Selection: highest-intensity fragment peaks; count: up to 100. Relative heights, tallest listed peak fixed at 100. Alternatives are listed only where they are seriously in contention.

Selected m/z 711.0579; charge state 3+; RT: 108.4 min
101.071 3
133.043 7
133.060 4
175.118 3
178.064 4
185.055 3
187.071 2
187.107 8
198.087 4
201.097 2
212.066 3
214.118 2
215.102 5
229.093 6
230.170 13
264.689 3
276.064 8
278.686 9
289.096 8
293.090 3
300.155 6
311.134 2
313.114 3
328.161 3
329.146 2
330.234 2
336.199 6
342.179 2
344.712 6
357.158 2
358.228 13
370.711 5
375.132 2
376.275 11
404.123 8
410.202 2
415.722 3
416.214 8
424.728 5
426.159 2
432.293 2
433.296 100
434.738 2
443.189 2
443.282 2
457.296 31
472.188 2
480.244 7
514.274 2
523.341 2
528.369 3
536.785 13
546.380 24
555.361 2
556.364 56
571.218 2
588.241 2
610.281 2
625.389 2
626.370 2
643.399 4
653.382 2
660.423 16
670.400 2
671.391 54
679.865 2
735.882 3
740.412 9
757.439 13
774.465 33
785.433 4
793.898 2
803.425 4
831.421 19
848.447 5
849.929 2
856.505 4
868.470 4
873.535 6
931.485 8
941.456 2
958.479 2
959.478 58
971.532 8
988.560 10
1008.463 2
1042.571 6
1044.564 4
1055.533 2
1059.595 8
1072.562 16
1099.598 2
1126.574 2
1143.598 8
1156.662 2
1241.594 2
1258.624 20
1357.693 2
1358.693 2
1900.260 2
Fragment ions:
| m/z | ion |
|---|---|
| 376.275 | y1 |
| 433.296 | y2 |
| 546.380 | y3 |
| 660.423 | y4 |
| 774.465 | y5 |
| 873.535 | y6 |
| 988.560 | y7 |
| 1059.595 | y8 |
| 358.228 | b1 |
| 457.296 | b2 |
| 556.364 | b3 |
| 671.391 | b4 |
| 831.421 | b5 |
| 959.478 | b6 |
| 1072.562 | b7 |
| 1143.598 | b8 |
| 1258.624 | b9 |
| 1357.693 | b10 |
| 643.399 | y4-NH3 |
| 757.439 | y5-NH3 |
| 856.505 | y6-NH3 |
| 971.532 | y7-NH3 |
| 1042.571 | y8-NH3 |
| 653.382 | b4-H2O |
| 1055.533 | b7-NH3 |
| 1126.574 | b8-NH3 |
| 1241.594 | b9-NH3 |
| 330.234 | a1 |
| 528.369 | a3 |
| 803.425 | a5 |
| 931.485 | a6 |
| 1044.564 | a7 |
| 187.071 | internal-AD |
| 187.107 | internal-VD-CO |
| 201.097 | internal-NN-CO |
| 214.118 | internal-VN |
| 215.102 | internal-VD |
| 229.093 | internal-NN |
| 276.064 | internal-DC[Carbamidomethyl] |
| 289.096 | internal-C[Carbamidomethyl]Q |
| 300.155 | internal-LAD |
| 328.161 | internal-VNN |
| 329.146 | internal-DVN |
| 342.179 | internal-NNI |
| 375.132 | internal-VDC[Carbamidomethyl] |
| 404.123 | internal-DC[Carbamidomethyl]Q |
| 443.189 | internal-DVNN |
| 101.071 | imm(Q) |
| 133.043 | imm(C(cam)) |
| 230.170 | whole tag |
| 1358.693 | b10 iso1 |
Call: [TMT6plex]-QVVDC[Carbamidomethyl]QLADVNNIGK[TMT6plex]
Estimated probability: 0.99
Alternative assignments: none
PTMs: a TMT 6/10/11-plex tag on the N-terminus, carbamidomethylation on C5 and a TMT 6/10/11-plex tag on K15 | Cleavages seen: 14 of 14 | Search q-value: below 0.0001 | Protein match: Cytosol aminopeptidase (LAP3, A0ABI7ZES9) | Residues: 459-473

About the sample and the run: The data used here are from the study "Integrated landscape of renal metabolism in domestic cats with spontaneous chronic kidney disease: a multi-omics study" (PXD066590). The sample under study is from Felis catus. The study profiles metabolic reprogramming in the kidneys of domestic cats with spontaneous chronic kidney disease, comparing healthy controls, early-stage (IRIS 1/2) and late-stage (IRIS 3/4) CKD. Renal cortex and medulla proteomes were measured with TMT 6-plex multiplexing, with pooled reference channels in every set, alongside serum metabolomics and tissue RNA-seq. Sample conditions: material: kidney cortex. Proteolysis was carried out with trypsin. Which instrument? Orbitrap Fusion Lumos.